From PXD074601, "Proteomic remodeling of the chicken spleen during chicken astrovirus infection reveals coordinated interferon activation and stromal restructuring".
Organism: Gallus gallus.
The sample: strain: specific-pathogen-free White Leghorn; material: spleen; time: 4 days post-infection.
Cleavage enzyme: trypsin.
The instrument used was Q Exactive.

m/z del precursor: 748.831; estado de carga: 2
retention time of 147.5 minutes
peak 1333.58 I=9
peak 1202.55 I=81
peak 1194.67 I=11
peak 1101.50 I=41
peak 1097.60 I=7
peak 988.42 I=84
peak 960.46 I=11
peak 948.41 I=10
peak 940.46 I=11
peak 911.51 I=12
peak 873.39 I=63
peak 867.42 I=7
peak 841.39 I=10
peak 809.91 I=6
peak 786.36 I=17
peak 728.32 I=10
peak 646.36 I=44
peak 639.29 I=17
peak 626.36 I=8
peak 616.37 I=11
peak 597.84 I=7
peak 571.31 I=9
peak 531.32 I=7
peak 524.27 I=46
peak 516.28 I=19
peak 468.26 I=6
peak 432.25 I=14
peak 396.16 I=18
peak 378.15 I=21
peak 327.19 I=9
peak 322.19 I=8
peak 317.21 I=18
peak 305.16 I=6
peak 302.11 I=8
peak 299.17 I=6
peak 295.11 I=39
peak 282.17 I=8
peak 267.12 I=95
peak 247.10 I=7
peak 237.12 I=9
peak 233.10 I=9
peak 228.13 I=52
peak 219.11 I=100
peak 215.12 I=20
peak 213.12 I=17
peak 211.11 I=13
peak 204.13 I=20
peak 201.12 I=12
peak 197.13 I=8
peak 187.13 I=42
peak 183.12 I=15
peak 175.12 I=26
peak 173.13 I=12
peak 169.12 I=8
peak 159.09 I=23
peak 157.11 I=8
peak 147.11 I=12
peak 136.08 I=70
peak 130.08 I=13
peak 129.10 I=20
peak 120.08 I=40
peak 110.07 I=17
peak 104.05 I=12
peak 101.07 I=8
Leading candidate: YMTLDSFDAMFR
Estimated probability: 99%
Modified residues: none | Chemical formula: C67H97N15O20S2 | Explained intensity: 50% | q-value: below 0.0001 | Taxon: Gallus gallus
Peaks accounted for:
104.05: immonium M
120.08: immonium F
136.08: immonium Y
175.12: y1
233.10: int. MT
267.12: a2
295.11: b2
305.16: y2-NH3
322.19: y2
378.15: b3-H2O
396.16: b3
524.27: y4
639.29: y5
786.36: y6
873.39: y7
988.42: y8
1101.50: y9
1202.55: y10
1333.58: y11